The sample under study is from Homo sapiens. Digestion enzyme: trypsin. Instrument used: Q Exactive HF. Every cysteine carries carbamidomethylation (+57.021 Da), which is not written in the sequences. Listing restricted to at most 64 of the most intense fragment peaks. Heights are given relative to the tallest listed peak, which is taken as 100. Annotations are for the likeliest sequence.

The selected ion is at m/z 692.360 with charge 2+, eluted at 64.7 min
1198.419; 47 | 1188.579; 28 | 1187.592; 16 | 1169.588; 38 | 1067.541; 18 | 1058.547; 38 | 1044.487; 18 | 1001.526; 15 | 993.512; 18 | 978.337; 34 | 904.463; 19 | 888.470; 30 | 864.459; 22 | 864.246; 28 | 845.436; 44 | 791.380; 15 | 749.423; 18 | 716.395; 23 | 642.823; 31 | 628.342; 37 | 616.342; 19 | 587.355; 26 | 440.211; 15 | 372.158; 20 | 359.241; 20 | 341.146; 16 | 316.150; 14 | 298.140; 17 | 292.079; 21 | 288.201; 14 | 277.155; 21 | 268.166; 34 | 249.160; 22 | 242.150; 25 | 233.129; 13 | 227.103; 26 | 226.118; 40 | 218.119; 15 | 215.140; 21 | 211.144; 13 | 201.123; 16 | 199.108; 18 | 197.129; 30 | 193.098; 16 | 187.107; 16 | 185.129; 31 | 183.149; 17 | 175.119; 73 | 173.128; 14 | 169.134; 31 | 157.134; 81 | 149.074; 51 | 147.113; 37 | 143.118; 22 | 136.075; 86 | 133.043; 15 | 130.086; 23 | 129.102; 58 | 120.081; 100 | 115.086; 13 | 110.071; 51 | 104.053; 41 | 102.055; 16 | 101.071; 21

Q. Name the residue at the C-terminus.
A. R, arginine.

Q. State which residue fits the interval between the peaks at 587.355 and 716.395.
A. The peaks are 129.040 apart, matching glutamate (E) with residue mass 129.043.

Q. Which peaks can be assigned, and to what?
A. 175.12 (y_1 +R), 587.36 (y_5), 716.40 (y_6 +E), 845.44 (y_7 +E), 1001.53 (y_9 +GV), 1058.55 (y_10 +G), 1187.59 (y_11 +T[+27.9949]), 642.82 (y_12++ +P), 197.13 (b_2 +VP), 440.21 (b_5 +T[+27.9949]GG), 1169.59 (y_11-H2O), 169.13 (a_2), 341.15 (internal PT[+27.9949]GG), 102.06 (E immonium)

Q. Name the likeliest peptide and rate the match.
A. VPT[+27.9949]GGVEEGLLER
Reliability: 90%
Alternatives: none